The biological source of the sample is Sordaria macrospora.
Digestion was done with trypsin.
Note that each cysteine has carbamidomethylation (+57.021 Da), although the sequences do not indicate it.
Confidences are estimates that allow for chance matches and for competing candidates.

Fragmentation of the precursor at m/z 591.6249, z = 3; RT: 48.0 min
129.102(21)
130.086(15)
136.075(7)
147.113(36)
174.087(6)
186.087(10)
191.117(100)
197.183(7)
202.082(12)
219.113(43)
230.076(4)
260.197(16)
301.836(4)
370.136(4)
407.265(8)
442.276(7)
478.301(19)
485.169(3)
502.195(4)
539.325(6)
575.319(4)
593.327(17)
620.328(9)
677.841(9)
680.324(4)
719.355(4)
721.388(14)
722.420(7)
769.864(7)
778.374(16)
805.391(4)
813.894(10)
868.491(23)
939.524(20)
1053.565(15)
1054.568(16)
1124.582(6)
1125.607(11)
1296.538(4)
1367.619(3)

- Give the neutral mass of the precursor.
  Subtract 1.00728 from the m/z and multiply the result by 3: 1771.853 Da.

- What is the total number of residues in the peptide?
  It contains 16 residues.

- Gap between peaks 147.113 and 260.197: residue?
  gap=113.084; residue=leucine or isoleucine (L/I); residue mass=113.084

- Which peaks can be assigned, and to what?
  {"y1": 147.113, "y2": 260.197, "y3": 407.265, "y4": 478.301, "y5": 593.327, "y7": 868.491, "y8": 939.524, "y9": 1053.565, "b2": 219.113, "y1-H2O": 129.102, "y1-NH3": 130.086, "y5-H2O": 575.319, "a2": 191.117, "int NS-CO": 174.087, "int AN": 186.087, "int NS": 202.082, "int DN": 230.076, "y9 isotope": 1054.568}

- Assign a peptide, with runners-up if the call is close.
  FANSDNANAFKDAFIK
Confidence: firm
Alternatives: none found

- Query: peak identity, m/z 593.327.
  The m/z 593.327 peak is y5, meaning the last 5 residues (DAFIK), charge 1+.